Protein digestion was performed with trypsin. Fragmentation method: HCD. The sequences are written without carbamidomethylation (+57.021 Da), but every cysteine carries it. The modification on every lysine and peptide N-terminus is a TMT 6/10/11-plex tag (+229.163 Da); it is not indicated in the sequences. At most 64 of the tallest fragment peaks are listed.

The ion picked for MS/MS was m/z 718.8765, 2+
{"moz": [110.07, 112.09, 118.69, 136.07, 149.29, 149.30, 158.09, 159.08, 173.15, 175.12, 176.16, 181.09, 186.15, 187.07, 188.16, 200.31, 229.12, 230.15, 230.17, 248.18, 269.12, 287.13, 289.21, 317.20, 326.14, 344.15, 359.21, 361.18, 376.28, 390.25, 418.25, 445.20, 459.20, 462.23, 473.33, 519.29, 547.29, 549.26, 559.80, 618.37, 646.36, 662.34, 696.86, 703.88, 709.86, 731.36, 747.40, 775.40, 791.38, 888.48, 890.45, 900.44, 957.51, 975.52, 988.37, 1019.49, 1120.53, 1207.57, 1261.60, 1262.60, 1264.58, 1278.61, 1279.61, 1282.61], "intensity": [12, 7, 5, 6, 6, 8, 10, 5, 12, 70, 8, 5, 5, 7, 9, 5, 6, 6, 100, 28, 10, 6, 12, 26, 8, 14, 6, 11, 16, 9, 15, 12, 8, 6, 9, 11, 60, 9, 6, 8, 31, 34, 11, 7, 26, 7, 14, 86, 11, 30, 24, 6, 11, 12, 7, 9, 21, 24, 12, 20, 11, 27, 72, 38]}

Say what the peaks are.
112.09 = R-NH3 immonium; 158.09 = y_1-NH3; 159.08 = int TG; 175.12 = y_1; 187.07 = int GE; 229.12 = int EV; 230.17 = whole tag; 287.13 = y_2-NH3; 289.21 = a_1; 317.20 = b_1; 344.15 = y_3-NH3; 361.18 = y_3; 390.25 = a_2; 418.25 = b_2; 445.20 = y_4-NH3; 459.20 = int TEVE; 462.23 = y_4; 519.29 = a_3; 547.29 = b_3; 549.26 = y_5; 646.36 = b_4; 662.34 = y_6; 709.86 = parent-H2O^2; 747.40 = a_5; 775.40 = b_5; 791.38 = y_7; 888.48 = b_6; 890.45 = y_8; 957.51 = b_7-H2O; 975.52 = b_7; 1019.49 = y_9; 1120.53 = y_10

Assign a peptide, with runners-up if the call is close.
STEVEISTGER [99%]

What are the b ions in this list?
b1, b2, b3, b4, b5, b6 and b7.

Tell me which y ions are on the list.
y1, y3, y4, y5, y6, y7, y8, y9 and y10.